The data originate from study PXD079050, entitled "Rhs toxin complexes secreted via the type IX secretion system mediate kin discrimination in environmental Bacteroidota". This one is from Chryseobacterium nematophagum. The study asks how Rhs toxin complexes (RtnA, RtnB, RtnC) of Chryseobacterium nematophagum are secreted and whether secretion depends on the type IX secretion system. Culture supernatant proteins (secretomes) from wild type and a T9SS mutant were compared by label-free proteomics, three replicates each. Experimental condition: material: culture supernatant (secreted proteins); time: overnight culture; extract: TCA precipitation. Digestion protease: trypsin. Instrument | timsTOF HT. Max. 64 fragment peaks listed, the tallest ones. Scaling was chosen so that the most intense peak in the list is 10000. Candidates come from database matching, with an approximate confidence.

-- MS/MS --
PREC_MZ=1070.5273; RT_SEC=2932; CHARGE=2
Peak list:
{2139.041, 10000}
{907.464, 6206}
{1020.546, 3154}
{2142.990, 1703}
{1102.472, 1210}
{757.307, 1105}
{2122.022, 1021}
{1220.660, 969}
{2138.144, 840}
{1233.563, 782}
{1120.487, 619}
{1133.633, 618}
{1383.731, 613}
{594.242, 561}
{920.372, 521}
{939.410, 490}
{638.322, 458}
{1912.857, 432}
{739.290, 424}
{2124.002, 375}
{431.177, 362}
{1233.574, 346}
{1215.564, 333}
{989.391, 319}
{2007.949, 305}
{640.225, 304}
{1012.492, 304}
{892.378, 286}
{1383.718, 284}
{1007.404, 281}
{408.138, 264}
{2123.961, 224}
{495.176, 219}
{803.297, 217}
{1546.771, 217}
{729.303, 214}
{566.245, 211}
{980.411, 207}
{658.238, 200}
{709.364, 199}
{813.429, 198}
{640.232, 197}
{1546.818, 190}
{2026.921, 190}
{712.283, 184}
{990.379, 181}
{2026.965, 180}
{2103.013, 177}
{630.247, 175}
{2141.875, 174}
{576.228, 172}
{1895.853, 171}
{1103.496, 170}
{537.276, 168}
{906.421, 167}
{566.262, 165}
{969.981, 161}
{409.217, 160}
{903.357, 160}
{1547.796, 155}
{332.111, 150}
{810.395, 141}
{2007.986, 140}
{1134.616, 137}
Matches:
* VSEDYYYSILPTATQYAR: near certain, 99%
Mods: none
Formula: C98H142N22O32
Calculated mass: 2139.0161 Da
Precursor mass error: +11.2 ppm
Explained intensity: 50%
Fragment assignments: y8 = 907.46, y9 = 1020.55, b9-H2O = 1102.47, b6 = 757.31, y11 = 1220.66, b10 = 1233.56, b9 = 1120.49, y10 = 1133.63, y12 = 1383.73, b5 = 594.24, b7 = 920.37, y5 = 638.32, b6-H2O = 739.29, b4 = 431.18, b10-H2O = 1215.56, b8-H2O = 989.39, a7 = 892.38, b8 = 1007.40, int(EDY) = 408.14, int(SEDY) = 495.18, y13 = 1546.77, a5 = 566.25, y6 = 709.36, b5-H2O = 576.23, y4 = 537.28, y3 = 409.22, int(SED) = 332.11, y7 = 810.40